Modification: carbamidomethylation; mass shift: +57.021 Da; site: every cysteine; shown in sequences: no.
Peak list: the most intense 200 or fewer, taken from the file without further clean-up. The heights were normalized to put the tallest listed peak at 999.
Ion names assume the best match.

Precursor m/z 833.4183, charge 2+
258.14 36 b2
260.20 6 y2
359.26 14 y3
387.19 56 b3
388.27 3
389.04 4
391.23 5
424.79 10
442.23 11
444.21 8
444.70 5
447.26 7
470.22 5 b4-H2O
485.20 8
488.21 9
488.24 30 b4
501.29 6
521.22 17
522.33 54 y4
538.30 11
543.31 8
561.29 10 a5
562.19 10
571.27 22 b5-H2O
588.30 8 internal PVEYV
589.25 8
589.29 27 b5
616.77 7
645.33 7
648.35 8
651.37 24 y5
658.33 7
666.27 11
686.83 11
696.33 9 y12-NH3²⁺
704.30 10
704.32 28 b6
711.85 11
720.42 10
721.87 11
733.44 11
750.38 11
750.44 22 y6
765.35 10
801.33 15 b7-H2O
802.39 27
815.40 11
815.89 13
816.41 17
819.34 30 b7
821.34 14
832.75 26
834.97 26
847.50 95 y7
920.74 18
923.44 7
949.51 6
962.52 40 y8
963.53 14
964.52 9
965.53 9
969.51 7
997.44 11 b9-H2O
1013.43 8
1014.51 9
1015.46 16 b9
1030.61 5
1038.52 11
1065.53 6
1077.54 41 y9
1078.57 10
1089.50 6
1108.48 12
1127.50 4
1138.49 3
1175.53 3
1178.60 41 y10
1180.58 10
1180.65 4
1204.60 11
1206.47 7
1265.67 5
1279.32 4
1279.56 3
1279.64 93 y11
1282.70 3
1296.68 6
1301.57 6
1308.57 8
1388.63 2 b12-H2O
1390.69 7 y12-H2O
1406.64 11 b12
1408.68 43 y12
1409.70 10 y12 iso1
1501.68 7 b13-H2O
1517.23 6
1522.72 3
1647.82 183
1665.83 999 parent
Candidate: GK(+72.02)ETTDDPVEYVLK
Match probability: 75%
Observed mass: 1664.822 Da

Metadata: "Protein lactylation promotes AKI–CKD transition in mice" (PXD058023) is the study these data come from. Source organism: Mus musculus. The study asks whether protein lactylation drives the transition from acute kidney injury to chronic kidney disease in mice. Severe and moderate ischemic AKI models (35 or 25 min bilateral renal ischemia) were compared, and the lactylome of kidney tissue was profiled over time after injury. Conditions of this sample: material: kidney. The peptides result from digestion with trypsin. Note that the instrument was timsTOF Pro. The software merged each recognised isotope cluster into one peak at charge 1.